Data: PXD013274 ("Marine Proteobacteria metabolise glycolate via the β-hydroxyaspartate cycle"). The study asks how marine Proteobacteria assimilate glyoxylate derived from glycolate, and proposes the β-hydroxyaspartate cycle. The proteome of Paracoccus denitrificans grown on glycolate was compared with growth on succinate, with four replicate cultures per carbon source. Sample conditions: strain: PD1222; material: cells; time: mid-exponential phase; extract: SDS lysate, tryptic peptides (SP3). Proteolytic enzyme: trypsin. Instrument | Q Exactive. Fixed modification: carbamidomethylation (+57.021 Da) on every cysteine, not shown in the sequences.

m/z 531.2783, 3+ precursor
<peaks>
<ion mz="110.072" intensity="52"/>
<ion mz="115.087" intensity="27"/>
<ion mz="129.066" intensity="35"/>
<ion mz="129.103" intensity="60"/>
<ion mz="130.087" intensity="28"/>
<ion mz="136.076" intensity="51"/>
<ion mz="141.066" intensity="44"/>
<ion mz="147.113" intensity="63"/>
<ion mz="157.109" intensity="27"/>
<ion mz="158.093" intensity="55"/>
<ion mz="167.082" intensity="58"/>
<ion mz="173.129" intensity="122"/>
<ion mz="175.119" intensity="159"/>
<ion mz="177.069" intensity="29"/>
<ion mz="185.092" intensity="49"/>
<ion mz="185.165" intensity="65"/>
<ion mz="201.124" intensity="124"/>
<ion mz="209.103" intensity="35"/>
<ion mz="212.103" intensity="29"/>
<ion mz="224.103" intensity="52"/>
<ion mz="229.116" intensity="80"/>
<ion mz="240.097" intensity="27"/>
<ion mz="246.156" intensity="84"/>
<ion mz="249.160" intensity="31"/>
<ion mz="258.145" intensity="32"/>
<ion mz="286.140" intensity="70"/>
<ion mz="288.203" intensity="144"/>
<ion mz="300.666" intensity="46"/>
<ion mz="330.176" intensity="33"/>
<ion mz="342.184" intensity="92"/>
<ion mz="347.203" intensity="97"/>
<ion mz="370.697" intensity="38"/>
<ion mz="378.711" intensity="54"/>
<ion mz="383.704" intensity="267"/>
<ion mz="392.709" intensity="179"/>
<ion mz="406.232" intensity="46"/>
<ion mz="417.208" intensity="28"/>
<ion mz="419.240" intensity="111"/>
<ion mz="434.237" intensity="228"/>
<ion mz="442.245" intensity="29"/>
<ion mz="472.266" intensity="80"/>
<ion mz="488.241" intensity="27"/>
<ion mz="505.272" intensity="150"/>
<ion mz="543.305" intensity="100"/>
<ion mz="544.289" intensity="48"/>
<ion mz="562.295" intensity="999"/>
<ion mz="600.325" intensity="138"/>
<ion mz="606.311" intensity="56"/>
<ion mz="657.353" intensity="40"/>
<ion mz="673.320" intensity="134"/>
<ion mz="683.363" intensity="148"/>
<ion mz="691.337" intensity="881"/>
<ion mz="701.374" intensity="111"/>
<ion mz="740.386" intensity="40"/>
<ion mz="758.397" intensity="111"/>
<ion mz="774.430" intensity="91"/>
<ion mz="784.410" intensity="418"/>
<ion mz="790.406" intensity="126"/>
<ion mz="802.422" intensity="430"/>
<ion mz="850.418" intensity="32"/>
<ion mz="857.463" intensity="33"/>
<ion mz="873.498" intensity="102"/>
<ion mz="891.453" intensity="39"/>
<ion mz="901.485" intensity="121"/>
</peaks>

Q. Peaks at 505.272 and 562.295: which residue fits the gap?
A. The gap is 57.023, which matches glycine (G), residue mass 57.021.

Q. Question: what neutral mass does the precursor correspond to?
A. Take the m/z, subtract 1.00728, multiply what remains by 3, and you get 1590.813 Da.

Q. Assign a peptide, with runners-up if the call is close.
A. RPFAAGTTVEGASTAR
Estimated probability: 99%
Also possible: none

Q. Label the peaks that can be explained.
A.
y1	175.119
y2	246.156
y3	347.203
y4	434.237
y5	505.272
y6	562.295
y7	691.337
y8	790.406
y9	891.453
b4	472.266
b5	543.305
b6	600.325
b6++	300.666
b7	701.374
b8	802.422
b9	901.485
y1-H2O	157.109
y1-NH3	158.093
y3-NH3	330.176
y4-NH3	417.208
y7-H2O	673.320
b7-H2O	683.363
b7-H2O++	342.184
b8-H2O	784.410
b8-H2O++	392.709
b9-H2O++	442.245
a8	774.430
a9	873.498
AG internal	129.066
TV-CO internal	173.129
TV internal	201.124
VEG internal	286.140

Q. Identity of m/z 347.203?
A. m/z 347.203 = y3; the last 3 residues (TAR), charge 1+.